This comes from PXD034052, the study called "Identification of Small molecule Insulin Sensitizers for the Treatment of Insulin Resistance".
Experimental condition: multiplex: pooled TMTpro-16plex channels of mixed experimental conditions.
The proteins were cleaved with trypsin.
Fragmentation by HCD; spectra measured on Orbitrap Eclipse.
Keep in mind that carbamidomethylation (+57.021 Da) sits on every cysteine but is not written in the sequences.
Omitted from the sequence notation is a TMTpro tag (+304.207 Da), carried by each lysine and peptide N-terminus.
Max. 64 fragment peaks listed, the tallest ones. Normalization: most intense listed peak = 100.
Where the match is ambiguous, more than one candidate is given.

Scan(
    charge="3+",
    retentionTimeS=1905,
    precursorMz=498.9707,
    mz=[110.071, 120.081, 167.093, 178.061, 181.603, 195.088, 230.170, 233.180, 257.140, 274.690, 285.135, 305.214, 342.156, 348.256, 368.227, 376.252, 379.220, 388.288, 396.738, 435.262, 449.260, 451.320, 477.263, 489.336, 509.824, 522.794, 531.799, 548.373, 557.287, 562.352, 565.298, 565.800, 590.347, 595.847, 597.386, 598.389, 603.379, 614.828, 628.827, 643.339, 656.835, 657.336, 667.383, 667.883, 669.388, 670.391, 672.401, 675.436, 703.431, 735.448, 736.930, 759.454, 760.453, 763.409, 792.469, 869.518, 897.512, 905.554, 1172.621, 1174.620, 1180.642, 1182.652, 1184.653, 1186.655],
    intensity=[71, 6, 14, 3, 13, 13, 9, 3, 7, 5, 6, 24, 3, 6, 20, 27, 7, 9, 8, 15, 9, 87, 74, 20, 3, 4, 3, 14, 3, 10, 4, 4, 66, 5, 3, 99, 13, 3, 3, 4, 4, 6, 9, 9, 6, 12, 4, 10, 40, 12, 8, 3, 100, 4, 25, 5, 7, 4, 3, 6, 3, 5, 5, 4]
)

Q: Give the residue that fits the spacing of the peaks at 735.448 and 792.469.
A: The separation is 57.021, consistent with glycine (G) at residue mass 57.021.

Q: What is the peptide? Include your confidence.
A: GDLLGHFK
Reliability: very strong, 99%

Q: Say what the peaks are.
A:
- Imm-H, 110.07
- Imm-F, 120.08
- int GH-CO, 167.09
- int GH, 195.09
- int HF-CO, 257.14
- int HF, 285.14
- tag ion, 305.21
- int GHF, 342.16
- y3++, 368.23
- y4++, 396.74
- b6++, 449.26
- y1, 451.32
- b2, 477.26
- y6++, 509.82
- b7++, 522.79
- a3, 562.35
- b3, 590.35
- y2, 598.39
- a4, 675.44
- b4, 703.43
- y3, 735.45
- b5, 760.45
- y4, 792.47
- a6, 869.52
- b6, 897.51
- y5, 905.55

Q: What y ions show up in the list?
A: y1, y2, y3, y4, y5 and y6.